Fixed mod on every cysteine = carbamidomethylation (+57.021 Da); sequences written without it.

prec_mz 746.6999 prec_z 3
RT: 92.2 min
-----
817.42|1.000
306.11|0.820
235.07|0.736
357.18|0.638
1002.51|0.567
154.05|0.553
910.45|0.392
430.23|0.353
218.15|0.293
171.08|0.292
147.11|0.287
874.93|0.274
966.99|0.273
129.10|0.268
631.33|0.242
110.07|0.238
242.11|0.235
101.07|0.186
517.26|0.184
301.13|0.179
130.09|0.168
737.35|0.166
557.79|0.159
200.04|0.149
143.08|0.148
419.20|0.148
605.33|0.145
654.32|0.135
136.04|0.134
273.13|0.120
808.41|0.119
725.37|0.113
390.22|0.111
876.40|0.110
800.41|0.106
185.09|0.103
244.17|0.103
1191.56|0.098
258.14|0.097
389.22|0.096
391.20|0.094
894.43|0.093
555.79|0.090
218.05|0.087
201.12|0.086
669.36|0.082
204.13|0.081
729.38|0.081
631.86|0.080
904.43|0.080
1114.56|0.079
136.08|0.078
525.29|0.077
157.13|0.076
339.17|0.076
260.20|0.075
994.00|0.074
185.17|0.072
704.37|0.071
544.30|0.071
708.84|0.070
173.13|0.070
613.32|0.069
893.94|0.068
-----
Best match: SM(ox)ALADPENRQLEIHSPDAK (very strong, 99%)
Theoretical neutral mass: 2237.0746 Da
Share of listed intensity explained: 60%
Cleavages seen: 11 of 19
Taxon: Homo sapiens
Measured neutral mass: 2237.078 Da
Order not fixed by the main ion series: S1-M2, P7-E8, N9-I14, P17-D18
Matched peaks: 101.07 = immonium Q, 110.07 = immonium H, 129.10 = y(1)-H2O, 130.09 = y(1)-NH3, 147.11 = y(1), 171.08 = b(2)-CH4SO, 185.09 = internal-SP, 201.12 = y(2)-NH3, 218.15 = y(2), 235.07 = b(2), 242.11 = b(3)-CH4SO, 306.11 = b(3), 391.20 = a(4), 419.20 = b(4), 430.23 = y(4), 517.26 = y(5), 654.32 = y(6), 704.37 = y(12) 2+, 725.37 = prec-CH4SO 3+, 808.41 = y(14)-H2O 2+, 817.42 = y(14) 2+, 874.93 = y(15) 2+, 910.45 = y(16) 2+, 966.99 = y(17) 2+, 994.00 = y(18)-NH3 2+, 1002.51 = y(18) 2+

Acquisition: Material from Homo sapiens was analysed. The sample: method: Q Exactive, LC-MS/MS. The peptides result from digestion with trypsin. Fragmentation = HCD.